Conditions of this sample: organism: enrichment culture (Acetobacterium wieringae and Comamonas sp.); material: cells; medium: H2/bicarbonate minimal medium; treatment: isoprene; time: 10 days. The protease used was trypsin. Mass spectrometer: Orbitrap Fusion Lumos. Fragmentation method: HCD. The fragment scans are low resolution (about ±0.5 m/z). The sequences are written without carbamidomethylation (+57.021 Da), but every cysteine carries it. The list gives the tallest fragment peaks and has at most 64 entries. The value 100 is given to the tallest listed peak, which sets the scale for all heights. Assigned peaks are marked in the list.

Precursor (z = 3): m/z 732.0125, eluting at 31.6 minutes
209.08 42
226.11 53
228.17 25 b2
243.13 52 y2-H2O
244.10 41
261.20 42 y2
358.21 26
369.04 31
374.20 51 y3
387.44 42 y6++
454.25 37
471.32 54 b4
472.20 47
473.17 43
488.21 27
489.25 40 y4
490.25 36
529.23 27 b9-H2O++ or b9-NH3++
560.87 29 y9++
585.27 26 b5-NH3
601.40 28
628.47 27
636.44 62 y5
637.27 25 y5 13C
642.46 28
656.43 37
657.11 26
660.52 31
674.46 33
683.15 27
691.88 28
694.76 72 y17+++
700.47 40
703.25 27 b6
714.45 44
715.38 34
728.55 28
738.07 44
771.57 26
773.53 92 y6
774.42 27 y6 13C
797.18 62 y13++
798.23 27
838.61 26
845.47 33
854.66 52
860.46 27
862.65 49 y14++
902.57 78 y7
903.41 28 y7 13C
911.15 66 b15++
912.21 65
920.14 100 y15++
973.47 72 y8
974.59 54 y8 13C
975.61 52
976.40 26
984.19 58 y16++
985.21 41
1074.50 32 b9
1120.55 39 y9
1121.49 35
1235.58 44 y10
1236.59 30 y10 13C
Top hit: INKDMTQQDFAEHFDLNK - 99%
Modifications: none | Precursor mass error: -0.2 ppm | Explained intensity: 53% | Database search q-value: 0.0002